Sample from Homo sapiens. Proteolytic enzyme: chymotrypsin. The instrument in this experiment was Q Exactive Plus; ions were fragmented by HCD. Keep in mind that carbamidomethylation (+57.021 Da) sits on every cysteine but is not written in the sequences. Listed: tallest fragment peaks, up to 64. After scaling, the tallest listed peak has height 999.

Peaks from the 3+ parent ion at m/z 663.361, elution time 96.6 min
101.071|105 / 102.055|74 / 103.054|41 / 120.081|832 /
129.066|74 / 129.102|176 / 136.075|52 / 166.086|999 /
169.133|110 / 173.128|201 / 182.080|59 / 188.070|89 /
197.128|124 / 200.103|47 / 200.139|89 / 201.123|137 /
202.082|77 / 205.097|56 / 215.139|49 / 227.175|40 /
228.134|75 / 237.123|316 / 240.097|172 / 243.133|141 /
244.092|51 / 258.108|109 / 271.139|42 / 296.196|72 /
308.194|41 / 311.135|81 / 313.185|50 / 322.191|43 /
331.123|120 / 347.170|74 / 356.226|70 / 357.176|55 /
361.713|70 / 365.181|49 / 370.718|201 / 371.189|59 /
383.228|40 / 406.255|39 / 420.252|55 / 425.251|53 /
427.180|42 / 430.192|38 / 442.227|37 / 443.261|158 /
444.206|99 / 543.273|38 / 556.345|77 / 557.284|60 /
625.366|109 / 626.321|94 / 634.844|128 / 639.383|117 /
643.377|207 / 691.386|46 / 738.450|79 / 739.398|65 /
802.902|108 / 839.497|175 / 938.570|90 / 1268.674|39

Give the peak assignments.
166.086 (y1 +F); 237.123 (y2 +A); 365.181 (y3 +Q); 201.123 (b2 +TV); 443.261 (b4 +KN); 556.345 (b5 +L); 643.377 (b6 +S); 322.191 (b6^2+); 370.718 (b7^2+ +P); 839.497 (b8 +V); 420.252 (b8^2+); 938.570 (b9 +V); 1268.674 (b12 +SNE); 634.844 (b12^2+); 691.386 (b13^2+ +L); 347.170 (y3-H2O); 425.251 (b4-H2O); 625.366 (b6-H2O); 313.185 (b6-H2O^2+); 361.713 (b7-H2O^2+); 173.128 (a2); 169.133 (internal-PV-CO); 197.128 (internal-PV); 200.103 (internal-QA); 200.139 (internal-NL-CO); 202.082 (internal-SN); 215.139 (internal-EL-CO); 227.175 (internal-LL); 228.134 (internal-NL); 240.097 (internal-EQ-H2O); 243.133 (internal-EL); 244.092 (internal-NE); 258.108 (internal-EQ); 296.196 (internal-PVV); 331.123 (internal-SNE); 356.226 (internal-KNL); 357.176 (internal-NEL); 371.189 (internal-LEQ); 383.228 (internal-SPVV); 430.192 (internal-VSNE); 442.227 (internal-LEQA); 444.206 (internal-SNEL); 101.071 (imm. Q); 102.055 (imm. E); 120.081 (imm. F)

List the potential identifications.
TVKNLSPVVSNELLEQAF (near certain, 99%)

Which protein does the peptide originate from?
Paraspeckle component 1 (PSPC1, Q8WXF1), residues 159 to 176.

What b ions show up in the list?
b2, b4, b5, b6, b7, b8, b9, b12 and b13.